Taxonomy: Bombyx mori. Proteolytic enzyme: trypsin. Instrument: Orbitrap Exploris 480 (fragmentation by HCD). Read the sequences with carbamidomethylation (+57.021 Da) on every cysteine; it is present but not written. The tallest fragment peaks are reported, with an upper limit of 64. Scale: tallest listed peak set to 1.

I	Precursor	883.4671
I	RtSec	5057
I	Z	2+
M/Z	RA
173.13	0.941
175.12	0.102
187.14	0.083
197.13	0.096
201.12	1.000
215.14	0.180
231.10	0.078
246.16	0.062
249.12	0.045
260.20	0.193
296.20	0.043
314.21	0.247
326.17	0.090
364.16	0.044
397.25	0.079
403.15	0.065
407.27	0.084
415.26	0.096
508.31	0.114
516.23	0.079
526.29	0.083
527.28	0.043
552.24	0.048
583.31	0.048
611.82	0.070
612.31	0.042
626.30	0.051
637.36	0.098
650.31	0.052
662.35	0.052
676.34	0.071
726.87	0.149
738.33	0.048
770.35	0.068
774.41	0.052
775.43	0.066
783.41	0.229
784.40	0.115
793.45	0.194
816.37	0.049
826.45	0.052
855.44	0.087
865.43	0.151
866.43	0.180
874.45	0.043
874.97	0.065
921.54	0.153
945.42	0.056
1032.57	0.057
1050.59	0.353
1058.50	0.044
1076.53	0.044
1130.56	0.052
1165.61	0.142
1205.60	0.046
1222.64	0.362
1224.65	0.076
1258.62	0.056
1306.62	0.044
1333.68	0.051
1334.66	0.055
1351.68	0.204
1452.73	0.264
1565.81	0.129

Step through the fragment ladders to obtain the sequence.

The precursor m/z of 883.4671 at charge 2+ translates to a neutral mass of 1764.920 Da.

y ions read from the C-terminal end; the starting point is water plus a proton (19.018):
y2 260.20: +241.18 = maybe K + L/I; order not shown
y3 407.27: +147.07 = F
y4 508.31: +101.04 = T
y5 637.36: +129.05 = E
y ion 793.45: +156.09 = maybe R, or G + V; order not shown
y ion 921.54: +128.09 = K
y ion 1050.59: +129.05 = E
y ion 1165.61: +115.02 = possibly D
y ion 1222.64: +57.03 = G
y ion 1351.68: +129.04 = E
y ion 1452.73: +101.05 = T
y ion 1565.81: +113.08 = L/I
From: last y ion; to: whole peptide (MH+); difference: 200.12 = maybe L/I + S, or T + V; order not shown

The b ladder begins at 1.007 (a proton) and is read from the N-terminus:
b2 201.12: +200.11 = maybe L/I + S, or T + V; order not shown
b3 314.21: +113.09 = L/I
b4 415.26: +101.05 = T
b ion 1258.62: +843.36 = a gap of unknown composition

So far the sequence reads (200.11 Da)LTEG(115.02 Da)EK(156.09 Da)ETF(241.18 Da), with masses in place of the unread parts. I and L are not distinguished.

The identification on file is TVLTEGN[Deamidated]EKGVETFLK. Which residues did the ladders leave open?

- TV: calculated 200.116, observed 200.11
- N[Deamidated]: calculated 115.027, observed 115.02
- GV: calculated 156.090, observed 156.09
- LK: calculated 241.179, observed 241.18
The whole peptide comes to 1764.915 Da, against 1764.920 measured.

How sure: very strong, 99%
Peak assignments: a2 at 173.13; LT-28 internal at 187.14; LT-18 internal at 197.13; b2 at 201.12; LT internal at 215.14; TE internal at 231.10; TF internal at 249.12; y2 at 260.20; b3-18 at 296.20; b3 at 314.21; b4-18 at 397.25; TEGN[Deamidated] internal at 403.15; y3 at 407.27; b4 at 415.26; y4 at 508.31; b5-18 at 526.29; y10^2+ at 583.31; y11^2+ at 611.82; y5 at 637.36; y12^2+ at 676.34; y13^2+ at 726.87; y14-18^2+ at 774.41; y7-18 at 775.43; y14^2+ at 783.41; y7 at 793.45; y8 at 921.54; y9-18 at 1032.57; y9 at 1050.59; y10 at 1165.61; y11-17 at 1205.60; y11 at 1222.64; b12 at 1258.62; y12-17 at 1334.66; y12 at 1351.68; y13 at 1452.73; y14 at 1565.81